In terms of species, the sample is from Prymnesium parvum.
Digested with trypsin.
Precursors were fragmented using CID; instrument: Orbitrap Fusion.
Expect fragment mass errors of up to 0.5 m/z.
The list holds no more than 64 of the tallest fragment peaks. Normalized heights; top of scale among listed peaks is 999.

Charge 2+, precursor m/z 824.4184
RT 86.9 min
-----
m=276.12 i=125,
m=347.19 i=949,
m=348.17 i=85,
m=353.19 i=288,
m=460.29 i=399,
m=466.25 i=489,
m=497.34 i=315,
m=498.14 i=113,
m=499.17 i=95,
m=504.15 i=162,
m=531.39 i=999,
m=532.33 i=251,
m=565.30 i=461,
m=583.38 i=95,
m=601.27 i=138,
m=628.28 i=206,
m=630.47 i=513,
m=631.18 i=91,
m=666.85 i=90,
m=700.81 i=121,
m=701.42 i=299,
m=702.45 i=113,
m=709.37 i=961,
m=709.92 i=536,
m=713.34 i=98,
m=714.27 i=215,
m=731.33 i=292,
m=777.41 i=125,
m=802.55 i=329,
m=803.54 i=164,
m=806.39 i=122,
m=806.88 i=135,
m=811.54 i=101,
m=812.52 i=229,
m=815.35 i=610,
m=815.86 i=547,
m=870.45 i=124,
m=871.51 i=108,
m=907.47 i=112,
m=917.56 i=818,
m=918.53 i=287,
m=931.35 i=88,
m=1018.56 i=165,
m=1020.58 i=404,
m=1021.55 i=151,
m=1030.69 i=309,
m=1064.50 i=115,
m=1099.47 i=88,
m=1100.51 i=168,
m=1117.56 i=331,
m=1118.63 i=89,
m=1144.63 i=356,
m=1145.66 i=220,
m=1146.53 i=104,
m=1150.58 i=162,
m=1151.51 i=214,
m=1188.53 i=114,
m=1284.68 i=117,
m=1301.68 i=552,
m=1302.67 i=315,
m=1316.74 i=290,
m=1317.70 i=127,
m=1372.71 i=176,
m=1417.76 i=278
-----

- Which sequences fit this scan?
  MVTGDNLDTAVAIATR - firm

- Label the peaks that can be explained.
  276.12: y2 | 347.19: y3 | 460.29: y4 | 531.39: y5 | 630.47: y6 | 701.42: y7 | 802.55: y8 | 917.56: y9 | 1030.69: y10 | 1144.63: y11 | 1316.74: y13 | 1417.76: y14 | 709.37: y14++ | 504.15: b5 | 731.33: b7 | 1018.56: b10 | 1117.56: b11 | 1188.53: b12 | 1301.68: b13 | 1372.71: b14 | 601.27: b6-NH3 | 713.34: b7-H2O | 714.27: b7-NH3 | 1099.47: b11-H2O | 1100.51: b11-NH3 | 1284.68: b13-NH3 | 815.35: prec-H2O++ | 532.33: y5 isotope | 702.45: y7 isotope | 803.54: y8 isotope | 918.53: y9 isotope | 1118.63: b11 isotope | 1145.66: y11 isotope | 1302.67: b13 isotope | 1317.70: y13 isotope

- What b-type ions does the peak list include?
  b5, b7, b10, b11, b12, b13 and b14.

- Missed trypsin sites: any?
  None.